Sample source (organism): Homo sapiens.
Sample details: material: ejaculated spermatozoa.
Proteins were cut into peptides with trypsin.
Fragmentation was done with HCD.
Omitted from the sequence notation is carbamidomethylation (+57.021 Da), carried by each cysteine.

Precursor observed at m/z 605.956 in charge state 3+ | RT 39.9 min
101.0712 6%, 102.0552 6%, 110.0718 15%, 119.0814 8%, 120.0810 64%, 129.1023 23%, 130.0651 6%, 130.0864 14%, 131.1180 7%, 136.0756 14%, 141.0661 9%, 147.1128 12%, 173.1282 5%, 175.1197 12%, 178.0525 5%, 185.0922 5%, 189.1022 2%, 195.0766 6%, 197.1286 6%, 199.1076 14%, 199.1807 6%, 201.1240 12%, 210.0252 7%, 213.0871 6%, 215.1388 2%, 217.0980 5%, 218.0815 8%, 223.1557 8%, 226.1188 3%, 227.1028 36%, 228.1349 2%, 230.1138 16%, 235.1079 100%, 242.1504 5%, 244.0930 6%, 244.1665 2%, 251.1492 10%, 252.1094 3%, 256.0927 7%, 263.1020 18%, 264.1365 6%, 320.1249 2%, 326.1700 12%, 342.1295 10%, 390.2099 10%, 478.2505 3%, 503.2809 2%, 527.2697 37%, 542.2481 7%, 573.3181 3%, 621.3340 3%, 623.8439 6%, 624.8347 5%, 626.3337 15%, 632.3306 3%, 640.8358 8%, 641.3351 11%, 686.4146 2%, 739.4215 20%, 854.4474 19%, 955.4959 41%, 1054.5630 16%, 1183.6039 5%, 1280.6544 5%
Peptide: N(+0.98)FGTDPEVTDLVHNTR
Probability: 99%
Close rivals: none close
PTMs: deamidation on N1 | Elemental formula: C77H118N22O29 | Explained intensity: 70% | Bonds covered: 12 of 15 | Taxon: Homo sapiens | Neutral mass: 1814.846 Da
Peak identities: immonium E at 102.0552 | immonium H at 110.0718 | immonium F at 120.0810 | VT-CO internal at 173.1282 | y1 at 175.1197 | DP-CO internal at 185.0922 | PE-CO internal at 199.1076 | VT internal at 201.1240 | DP internal at 213.0871 | PE internal at 227.1028 | a2 at 235.1079 | HN internal at 252.1094 | b2 at 263.1020 | y4++ at 264.1365 | b3 at 320.1249 | PEV internal at 326.1700 | DPE internal at 342.1295 | y3 at 390.2099 | y8++ at 478.2505 | y4 at 527.2697 | PEVTD internal at 542.2481 | y5 at 626.3337 | y11++ at 640.8358 | y11++ 13C at 641.3351 | y6 at 739.4215 | y7 at 854.4474 | y8 at 955.4959 | y9 at 1054.5630 | y10 at 1183.6039 | y11 at 1280.6544